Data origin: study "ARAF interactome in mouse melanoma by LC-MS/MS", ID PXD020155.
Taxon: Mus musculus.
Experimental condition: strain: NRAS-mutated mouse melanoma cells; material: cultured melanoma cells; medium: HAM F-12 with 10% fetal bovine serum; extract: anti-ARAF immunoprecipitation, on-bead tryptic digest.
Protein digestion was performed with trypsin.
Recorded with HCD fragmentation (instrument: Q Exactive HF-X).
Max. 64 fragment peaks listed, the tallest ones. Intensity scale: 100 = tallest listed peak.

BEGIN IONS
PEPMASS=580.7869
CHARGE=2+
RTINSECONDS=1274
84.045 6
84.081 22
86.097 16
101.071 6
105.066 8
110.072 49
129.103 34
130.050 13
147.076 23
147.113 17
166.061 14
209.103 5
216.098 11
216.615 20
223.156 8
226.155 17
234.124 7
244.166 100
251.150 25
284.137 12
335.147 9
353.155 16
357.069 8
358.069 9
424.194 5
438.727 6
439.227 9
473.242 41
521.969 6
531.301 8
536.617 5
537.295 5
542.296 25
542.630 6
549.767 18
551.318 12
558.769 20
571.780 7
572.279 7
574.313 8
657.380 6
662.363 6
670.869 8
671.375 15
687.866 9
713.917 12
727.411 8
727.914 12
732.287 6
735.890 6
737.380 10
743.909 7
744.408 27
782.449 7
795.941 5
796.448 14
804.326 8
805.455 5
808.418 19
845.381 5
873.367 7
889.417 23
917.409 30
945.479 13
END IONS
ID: SQHAADTALPK + a sodium ion in place of a proton (+21.982 Da) (site open), 0.90
Protein: Treacle protein (Tcof1, O08784); Position in protein: 1093-1103
Fragment ions: 244.17 (y2) | 110.07 (imm. H) | 473.24 (y9^2+) | 129.10 (y1-H2O) | 917.41 (b9) | 889.42 (a9) | 84.08 (imm. K-NH3) | 808.42 (y8) | 147.11 (y1) | 226.16 (y2-H2O) | 86.10 (imm. L/I) | 353.16 (b3) | 945.48 (y9) | 216.10 (b2) | 737.38 (y7) | 335.15 (b3-H2O) | 804.33 (b8) | 572.28 (p-NH3^2+) | 571.78 (p-H2O^2+) | 84.05 (imm. Q-NH3) | 101.07 (imm. Q) | 424.19 (b4)